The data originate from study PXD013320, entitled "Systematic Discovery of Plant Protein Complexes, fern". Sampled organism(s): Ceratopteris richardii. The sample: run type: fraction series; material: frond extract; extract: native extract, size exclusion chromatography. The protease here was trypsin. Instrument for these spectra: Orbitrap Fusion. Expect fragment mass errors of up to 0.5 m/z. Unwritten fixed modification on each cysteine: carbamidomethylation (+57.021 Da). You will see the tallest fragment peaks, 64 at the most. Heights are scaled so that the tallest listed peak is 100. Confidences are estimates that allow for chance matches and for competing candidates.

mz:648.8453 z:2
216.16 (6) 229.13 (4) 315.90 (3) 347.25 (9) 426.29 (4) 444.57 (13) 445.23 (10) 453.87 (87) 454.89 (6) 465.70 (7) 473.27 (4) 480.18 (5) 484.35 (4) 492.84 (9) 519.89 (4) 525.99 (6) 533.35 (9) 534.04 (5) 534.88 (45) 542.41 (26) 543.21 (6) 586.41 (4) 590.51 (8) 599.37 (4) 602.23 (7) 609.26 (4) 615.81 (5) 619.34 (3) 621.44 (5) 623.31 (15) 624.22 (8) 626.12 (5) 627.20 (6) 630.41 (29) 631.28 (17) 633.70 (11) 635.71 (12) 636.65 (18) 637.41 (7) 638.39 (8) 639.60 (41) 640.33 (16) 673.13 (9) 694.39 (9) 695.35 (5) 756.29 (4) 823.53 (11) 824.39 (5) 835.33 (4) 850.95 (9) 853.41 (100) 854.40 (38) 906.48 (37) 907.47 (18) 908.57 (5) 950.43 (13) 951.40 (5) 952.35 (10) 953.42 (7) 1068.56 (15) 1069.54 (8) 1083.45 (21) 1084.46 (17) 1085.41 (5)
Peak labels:
347.25,y3
609.26,y5
756.29,y6
853.41,y7
1068.56,y9
534.88,y9 2+
599.37,y10 2+
950.43,b8
445.23,y4-NH3
590.51,y10-H2O 2+
426.29,b4-H2O
639.60,p-H2O 2+
854.40,y7 13C
951.40,b8 13C
1069.54,y9 13C
Sequence: VESKPFFDTVK
Confidence: secure, 99%
Precursor mass error: -0.1 ppm
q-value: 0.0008
Protein: Glycine cleavage system P protein (KP509_33G048300, A0A8T2QQG9)
Species: Ceratopteris richardii
Neutral mass: 1295.676 Da